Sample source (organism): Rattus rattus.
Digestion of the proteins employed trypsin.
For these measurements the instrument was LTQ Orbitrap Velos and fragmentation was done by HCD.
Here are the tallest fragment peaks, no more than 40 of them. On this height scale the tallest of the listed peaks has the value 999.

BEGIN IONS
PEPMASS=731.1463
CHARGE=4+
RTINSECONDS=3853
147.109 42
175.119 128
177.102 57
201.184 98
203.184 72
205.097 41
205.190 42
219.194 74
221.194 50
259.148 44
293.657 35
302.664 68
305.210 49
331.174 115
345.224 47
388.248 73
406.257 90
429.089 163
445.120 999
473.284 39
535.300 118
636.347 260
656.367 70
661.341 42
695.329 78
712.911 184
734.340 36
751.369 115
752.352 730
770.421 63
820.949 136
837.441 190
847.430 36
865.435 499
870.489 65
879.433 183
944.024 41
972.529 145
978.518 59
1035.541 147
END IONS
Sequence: [iTRAQ8plex]-TEC[Carbamidomethyl]GLLGFVTDLK[iTRAQ8plex]QDYQAVR (confident)
Modifications: an iTRAQ 8-plex tag on the N-terminus, carbamidomethylation on C3 and an iTRAQ 8-plex tag on K13
Chemical formula: C115[13C]14H209N33[15N]2O39S
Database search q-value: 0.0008
Precursor neutral mass: 2920.556 Da
Assigned peaks:
  175.119 y1
  177.102 internal GF-CO
  205.097 internal GF
  305.210 cleaved tag
  345.224 y3
  406.257 b1
  473.284 y4
  535.300 b2
  636.347 y5
  656.367 y8^2
  695.329 b3
  712.911 y9^2
  734.340 b4-H2O
  751.369 y6
  752.352 b4
  770.421 y10^2
  820.949 y11^2
  837.441 a5
  847.430 b5-H2O
  865.435 b5
  870.489 y12^2
  879.433 y7
  944.024 y13^2
  972.529 y14^2
  978.518 b6
  1035.541 b7